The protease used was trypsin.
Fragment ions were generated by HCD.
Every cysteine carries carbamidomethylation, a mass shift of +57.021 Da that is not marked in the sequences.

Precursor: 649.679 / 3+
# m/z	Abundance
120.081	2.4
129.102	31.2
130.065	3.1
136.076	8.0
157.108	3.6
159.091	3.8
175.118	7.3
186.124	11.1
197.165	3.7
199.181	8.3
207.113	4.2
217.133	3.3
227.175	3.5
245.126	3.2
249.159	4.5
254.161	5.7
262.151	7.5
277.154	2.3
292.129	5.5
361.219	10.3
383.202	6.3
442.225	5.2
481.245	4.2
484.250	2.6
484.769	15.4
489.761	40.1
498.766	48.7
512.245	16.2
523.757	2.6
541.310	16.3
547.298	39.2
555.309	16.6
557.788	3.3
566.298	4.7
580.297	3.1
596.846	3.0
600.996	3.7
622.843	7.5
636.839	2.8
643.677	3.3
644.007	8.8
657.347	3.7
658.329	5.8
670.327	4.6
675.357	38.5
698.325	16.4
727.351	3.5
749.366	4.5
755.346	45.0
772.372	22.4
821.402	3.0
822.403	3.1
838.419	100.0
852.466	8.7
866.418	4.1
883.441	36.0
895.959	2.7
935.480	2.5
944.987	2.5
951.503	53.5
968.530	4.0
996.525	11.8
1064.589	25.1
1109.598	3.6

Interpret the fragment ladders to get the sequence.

Precursor neutral mass is 1946.015 Da (m/z 649.679, charge state 3+).

Here is the y series, read from the C-terminus and starting from water plus a proton (19.018):
y1 175.118: +156.100 = R
y2 262.151: +87.033 = S
y3 361.219: +99.068 = V
y4 547.298: +186.079 = W
y5 675.357: +128.059 = Q
y6 838.419: +163.062 = Y
y7 951.503: +113.084 = L/I
y8 1064.589: +113.086 = L/I
What remains between the final y ion and the whole peptide (MH+)? 882.43 = residues not identified by this step

b ions, from the N-terminus, starting at a proton (1.007):
b2 254.161: +253.154 = a gap (could be P + R, in either order)
b3 383.202: +129.041 = E
b4 512.245: +129.043 = E
b5 698.325: +186.080 = W
b6 755.346: +57.021 = G
b7 883.441: +128.095 = K
b8 996.525: +113.084 = L/I

These steps get as far as <253.154>EEWGKLLYQWVSR, leaving the gaps open. L stands for leucine or isoleucine, which have the same mass.

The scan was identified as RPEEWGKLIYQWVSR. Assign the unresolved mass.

RP accounts for the 253.154 gap (calc. 253.154).
The whole peptide comes to 1946.016 Da, against 1946.015 measured.

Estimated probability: 99%
Ions assigned:
ion	m/z
Imm-Y	136.076
y1-18	157.108
Imm-W	159.091
y1	175.118
int(GK)	186.124
int(LI-28)	199.181
int(LI)	227.175
y2-17	245.126
int(IY-28)	249.159
b2	254.161
y2	262.151
int(IY)	277.154
int(YQ)	292.129
y3	361.219
b3	383.202
b7^2	442.225
a4	484.250
b8-18^2	489.761
b8^2	498.766
b4	512.245
y4	547.298
b9^2	555.309
y9^2	596.846
b10^2	636.839
parent-18^3	643.677
parent-17^3	644.007
y5-18	657.347
y5-17	658.329
a5	670.327
y5	675.357
b5	698.325
a6	727.351
b6	755.346
y6	838.419
b7-17	866.418
b7	883.441
y14^2	895.959
y7	951.503
a8	968.530
b8	996.525
y8	1064.589